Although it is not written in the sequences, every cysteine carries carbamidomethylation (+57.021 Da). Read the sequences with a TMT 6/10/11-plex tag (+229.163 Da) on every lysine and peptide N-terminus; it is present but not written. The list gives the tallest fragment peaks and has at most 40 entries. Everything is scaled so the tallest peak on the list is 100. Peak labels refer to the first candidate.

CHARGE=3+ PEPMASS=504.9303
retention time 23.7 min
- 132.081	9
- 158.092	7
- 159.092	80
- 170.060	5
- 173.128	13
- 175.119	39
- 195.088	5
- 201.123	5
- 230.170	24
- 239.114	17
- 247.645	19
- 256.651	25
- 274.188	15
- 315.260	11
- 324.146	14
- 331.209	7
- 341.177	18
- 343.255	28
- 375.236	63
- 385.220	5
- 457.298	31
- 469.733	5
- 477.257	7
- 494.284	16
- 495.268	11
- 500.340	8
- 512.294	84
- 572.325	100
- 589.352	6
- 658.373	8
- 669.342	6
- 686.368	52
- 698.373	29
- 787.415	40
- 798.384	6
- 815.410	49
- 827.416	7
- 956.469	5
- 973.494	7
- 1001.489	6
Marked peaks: 158.092 -> y(1)-17; 159.092 -> immonium W; 173.128 -> internal-TV-28; 175.119 -> y(1); 201.123 -> internal-TV; 230.170 -> intact tag; 239.114 -> internal-HT; 247.645 -> y(4)-18^2; 256.651 -> y(4)^2; 274.188 -> y(2); 315.260 -> a(1); 324.146 -> internal-WH; 341.177 -> y(5)-17^2; 343.255 -> b(1); 375.236 -> y(3); 457.298 -> b(2); 494.284 -> y(4)-18; 495.268 -> y(4)-17; 512.294 -> y(4); 572.325 -> b(3); 658.373 -> a(4); 669.342 -> b(4)-17; 686.368 -> b(4); 698.373 -> y(5); 787.415 -> a(5); 798.384 -> b(5)-17; 815.410 -> b(5); 827.416 -> y(6); 973.494 -> a(6); 1001.489 -> b(6)
Hits:
- LNDNEWHTVR | 0.99
Calculated monoisotopic mass: 1511.7684 Da
Bond coverage: 9 of 9
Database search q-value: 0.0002
Measured neutral mass: 1511.769 Da

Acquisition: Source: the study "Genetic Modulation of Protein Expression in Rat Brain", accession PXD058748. In terms of species, the sample is from Rattus norvegicus. Recorded for this sample: material: whole brain. Enzyme: trypsin. The measurements used Orbitrap Fusion as the mass spectrometer and HCD for fragmentation.